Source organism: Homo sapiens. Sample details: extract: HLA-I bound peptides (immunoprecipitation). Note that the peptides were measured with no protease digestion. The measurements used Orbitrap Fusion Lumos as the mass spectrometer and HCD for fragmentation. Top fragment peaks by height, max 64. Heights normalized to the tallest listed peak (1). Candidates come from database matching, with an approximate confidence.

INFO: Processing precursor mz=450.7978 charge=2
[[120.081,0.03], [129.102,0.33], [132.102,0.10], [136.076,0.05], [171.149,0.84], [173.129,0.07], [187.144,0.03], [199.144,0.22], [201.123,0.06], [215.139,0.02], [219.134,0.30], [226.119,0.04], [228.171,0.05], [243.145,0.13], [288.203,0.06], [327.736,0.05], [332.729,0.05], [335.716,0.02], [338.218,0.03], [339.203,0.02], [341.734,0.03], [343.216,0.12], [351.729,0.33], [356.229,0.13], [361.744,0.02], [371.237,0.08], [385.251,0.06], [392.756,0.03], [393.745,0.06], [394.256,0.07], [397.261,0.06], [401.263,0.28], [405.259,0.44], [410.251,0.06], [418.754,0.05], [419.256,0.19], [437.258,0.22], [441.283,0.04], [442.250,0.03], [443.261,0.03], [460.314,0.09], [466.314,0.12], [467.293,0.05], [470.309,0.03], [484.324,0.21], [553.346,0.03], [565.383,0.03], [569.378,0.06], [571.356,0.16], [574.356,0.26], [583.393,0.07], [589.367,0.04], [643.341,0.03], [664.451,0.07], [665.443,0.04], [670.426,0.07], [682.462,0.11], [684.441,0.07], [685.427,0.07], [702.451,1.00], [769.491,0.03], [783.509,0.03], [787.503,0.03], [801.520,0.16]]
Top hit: VVKNKISL, probability 0.99
Theoretical neutral mass: 899.5804 Da
Precursor error: +0.7 ppm
Matched intensity: 66%
Backbone bonds with an ion: 7 of 7
Source protein: Flavin-containing monooxygenase 5 (FMO5, P49326)
Location: 345-352
Protein's organism: Homo sapiens
Observed mass: 899.581 Da
Interpreted peaks: y1 (132.102) | y2 (219.134) | y4 (460.314) | y5 (574.356) | y6 (702.451) | y6^2 (351.729) | y7 (801.520) | y7^2 (401.263) | b2 (199.144) | b4 (441.283) | b5 (569.378) | b6 (682.462) | b6^2 (341.734) | b7 (769.491) | b7^2 (385.251) | y2-18 (201.123) | y6-18 (684.441) | y6-17 (685.427) | y6-17^2 (343.216) | y7-18 (783.509) | b6-18 (664.451) | b6-18^2 (332.729) | a2 (171.149) | VK internal (228.171) | KN internal (243.145) | NKI internal (356.229) | KNK internal (371.237) | NKIS internal (443.261) | VKNK internal (470.309) | KNKI internal (484.324)